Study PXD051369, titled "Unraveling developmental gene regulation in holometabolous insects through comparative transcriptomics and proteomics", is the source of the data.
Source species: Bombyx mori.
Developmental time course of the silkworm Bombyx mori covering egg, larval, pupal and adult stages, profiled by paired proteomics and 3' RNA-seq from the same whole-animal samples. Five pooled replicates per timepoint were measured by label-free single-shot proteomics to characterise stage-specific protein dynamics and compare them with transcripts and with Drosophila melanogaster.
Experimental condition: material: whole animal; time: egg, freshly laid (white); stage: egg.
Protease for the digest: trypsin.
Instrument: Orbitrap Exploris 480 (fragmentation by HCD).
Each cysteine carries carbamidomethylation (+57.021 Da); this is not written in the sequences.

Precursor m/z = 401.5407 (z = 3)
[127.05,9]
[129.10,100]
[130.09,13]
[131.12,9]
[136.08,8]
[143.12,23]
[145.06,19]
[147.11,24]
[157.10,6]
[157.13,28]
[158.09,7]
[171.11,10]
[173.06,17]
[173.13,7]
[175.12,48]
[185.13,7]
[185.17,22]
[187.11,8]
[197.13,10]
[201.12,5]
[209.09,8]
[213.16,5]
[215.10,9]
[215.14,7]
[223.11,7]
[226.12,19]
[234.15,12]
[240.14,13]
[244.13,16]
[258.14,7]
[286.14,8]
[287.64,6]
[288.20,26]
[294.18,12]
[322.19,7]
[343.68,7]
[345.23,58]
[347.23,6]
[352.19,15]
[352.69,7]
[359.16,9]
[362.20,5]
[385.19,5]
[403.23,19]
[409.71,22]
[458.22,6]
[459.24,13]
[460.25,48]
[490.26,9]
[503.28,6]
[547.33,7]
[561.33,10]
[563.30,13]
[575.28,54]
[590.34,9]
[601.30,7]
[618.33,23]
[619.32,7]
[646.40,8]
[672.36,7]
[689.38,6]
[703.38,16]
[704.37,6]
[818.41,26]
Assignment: DGLVDKDN[Deamidated]GIR
Reliability: 0.99
Modifications: deamidation on N8
Molecular formula: C49H83N15O20
Theoretical neutral mass: 1201.5939 Da
Matched intensity: 50%
From protein: acetyl-CoA C-acyltransferase (A0A8R2R375)
Protein positions: 267-277
Species: Bombyx mori
Order not fixed by the main ion series: D1-G2
Fragment assignments: 143.12 (int GL-CO), 145.06 (a2), 158.09 (y1-NH3), 171.11 (int GL), 173.06 (b2), 175.12 (y1), 185.17 (int LV-CO), 187.11 (int VD-CO), 213.16 (int LV), 215.10 (int VD), 244.13 (int DK), 258.14 (a3), 286.14 (b3), 288.20 (y2), 343.68 (y6-NH3++), 345.23 (y3), 352.19 (y6++), 359.16 (int DKD), 409.71 (y7++), 459.24 (y8++), 460.25 (y4), 575.28 (y5), 703.38 (y6), 818.41 (y7)